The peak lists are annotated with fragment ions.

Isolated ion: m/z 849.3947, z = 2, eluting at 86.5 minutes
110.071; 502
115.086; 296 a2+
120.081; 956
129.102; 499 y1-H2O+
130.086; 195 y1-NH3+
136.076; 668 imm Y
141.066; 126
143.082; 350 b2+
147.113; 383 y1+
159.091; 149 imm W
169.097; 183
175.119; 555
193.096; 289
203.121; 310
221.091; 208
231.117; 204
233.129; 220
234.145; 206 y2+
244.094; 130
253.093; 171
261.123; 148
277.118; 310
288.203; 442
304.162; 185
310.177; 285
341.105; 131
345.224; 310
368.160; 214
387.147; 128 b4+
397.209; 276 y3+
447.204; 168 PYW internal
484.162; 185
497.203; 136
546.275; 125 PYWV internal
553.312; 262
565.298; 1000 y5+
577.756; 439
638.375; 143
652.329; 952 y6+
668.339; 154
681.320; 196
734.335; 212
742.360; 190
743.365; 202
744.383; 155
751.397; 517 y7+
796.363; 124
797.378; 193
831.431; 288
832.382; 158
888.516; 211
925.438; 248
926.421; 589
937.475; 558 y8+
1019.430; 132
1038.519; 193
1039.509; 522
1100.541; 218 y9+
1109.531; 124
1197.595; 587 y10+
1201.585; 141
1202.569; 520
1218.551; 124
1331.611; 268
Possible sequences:
1. AAEDNPYWVSPAYSK (very strong)
Modifications: none
Chemical formula: C78H108N18O25
Calculated mass: 1696.7733 Da
Error: +0.9 ppm
Explained intensity: 38%
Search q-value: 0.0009
Taxon: Mus musculus
Neutral mass: 1696.775 Da
Order not fixed by the main ion series: E3-D4, P11-A12

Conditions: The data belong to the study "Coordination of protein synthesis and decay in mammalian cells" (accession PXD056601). Organism: Mus musculus. The enzyme used for digestion was trypsin. Fragmentation was carried out by HCD, with Orbitrap Exploris 480 as the instrument.